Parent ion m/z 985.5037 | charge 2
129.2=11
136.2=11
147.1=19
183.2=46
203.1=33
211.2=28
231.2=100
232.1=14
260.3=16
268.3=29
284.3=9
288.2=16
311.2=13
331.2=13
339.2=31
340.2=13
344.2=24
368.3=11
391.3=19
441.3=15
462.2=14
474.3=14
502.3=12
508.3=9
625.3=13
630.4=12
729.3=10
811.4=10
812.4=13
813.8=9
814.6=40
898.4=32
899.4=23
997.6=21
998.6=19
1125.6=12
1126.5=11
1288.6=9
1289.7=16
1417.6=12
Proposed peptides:
1. TELPLGAYQVSGEYAMIK - 99%
Modified residues: none | Calculated mass: 1968.9867 Da | Precursor error: +3.1 ppm | Explained intensity: 49% | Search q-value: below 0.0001 | Observed mass: 1968.993 Da
Identified fragments:
231.2 → b2
203.1 → a2
898.4 → y8
344.2 → b3
899.4 → y8+i
997.6 → y9
147.1 → y1
391.3 → y3
260.3 → y2
441.3 → b4
462.2 → y4
625.3 → y5
1125.6 → y10
136.2 → Y immonium
129.2 → y1-H2O
811.4 → y7
1288.6 → y11

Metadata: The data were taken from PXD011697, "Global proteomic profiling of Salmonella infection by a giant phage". Sample origin: Salmonella phage SPN3US. Recorded for this sample: material: cells; medium: M9CA medium with glucose. The proteins had been digested by trypsin. The experiment used Orbitrap Fusion Lumos as its mass spectrometer. Fragment masses are of low resolution, good to about 0.5 m/z.